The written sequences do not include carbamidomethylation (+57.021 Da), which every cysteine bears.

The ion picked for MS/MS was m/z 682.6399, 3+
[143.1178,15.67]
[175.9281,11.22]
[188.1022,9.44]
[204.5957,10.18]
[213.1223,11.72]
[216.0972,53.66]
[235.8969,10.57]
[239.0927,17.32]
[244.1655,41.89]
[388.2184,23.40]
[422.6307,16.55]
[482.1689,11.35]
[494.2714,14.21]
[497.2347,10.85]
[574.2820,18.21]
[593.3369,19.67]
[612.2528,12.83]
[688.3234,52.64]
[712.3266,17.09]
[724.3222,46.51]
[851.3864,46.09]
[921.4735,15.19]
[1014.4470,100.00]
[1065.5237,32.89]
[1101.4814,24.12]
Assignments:
ion	m/z
y2	244.17
y4	388.22
y6	574.28
y7	688.32
y8	851.39
y9	1014.45
y10	1101.48
b2	216.10
b8-H2O	712.33
a2	188.10
Top hit: TNEGGGLTNTSYYNADGSPK
Match confidence: very likely
Could also be: none
Chemical formula: C85H128N24O35; Precursor error: +0.2 ppm; Share of listed intensity explained: 60%; Bonds covered: 8 of 19; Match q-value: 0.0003; Species: Flavobacterium johnsoniae

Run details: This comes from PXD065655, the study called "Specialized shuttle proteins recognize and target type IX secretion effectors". Organism: Flavobacterium johnsoniae. The sample: strain: CJ1827 (streptomycin-resistant derivative of ATCC 17061); material: cell lysate; medium: Casitone Yeast Extract (CYE); extract: anti-GFP co-immunoprecipitation after DSSO cross-linking. Proteins were proteolysed with trypsin. Acquired on Q Exactive Plus. Fragments with a clear isotope pattern were recalculated as singly charged ions.